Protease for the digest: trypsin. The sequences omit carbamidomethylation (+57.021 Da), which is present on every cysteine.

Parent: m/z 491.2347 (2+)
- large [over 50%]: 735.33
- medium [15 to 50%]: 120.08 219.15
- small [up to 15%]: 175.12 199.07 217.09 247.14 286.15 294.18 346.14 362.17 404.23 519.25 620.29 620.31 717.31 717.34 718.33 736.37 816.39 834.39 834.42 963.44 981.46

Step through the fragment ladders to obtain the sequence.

Neutral mass 980.455 Da (precursor m/z 491.2347, 2+).

The y ions, taken from the C-terminus, build up from water plus a proton (19.018):
y1 175.12: +156.10 = R
y3 404.23: +229.11 = a gap (could be Q + T, in either order)
y4 519.25: +115.02 = tentatively D
y5 620.29: +101.04 = T
y6 735.33: +115.04 = D
y7 834.39: +99.06 = V
Last y ion to whole peptide (MH+): 147.07 = F

b ions read from the N-terminal end; the starting point is a proton (1.007):
b2 247.14: +246.13 = a gap (could be F + V, in either order)
b3 362.17: +115.03 = D

What the steps support is FVDT[115.02 Da][229.11 Da]R; they leave the rest open.

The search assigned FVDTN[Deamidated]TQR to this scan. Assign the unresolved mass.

N[Deamidated] weighs 115.027, for the gap of 115.02.
TQ weighs 229.106, for the gap of 229.11.
Peptide mass: 980.456 Da (calculated).

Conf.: 0.99
Annotation: {"120.08": "imm. F", "175.12": "y1", "219.15": "a2", "247.14": "b2", "286.15": "y2-NH3", "362.17": "b3", "404.23": "y3", "519.25": "y4", "620.29": "y5", "717.31": "y6-H2O", "735.33": "y6", "816.39": "y7-H2O", "834.39": "y7", "981.46": "parent"}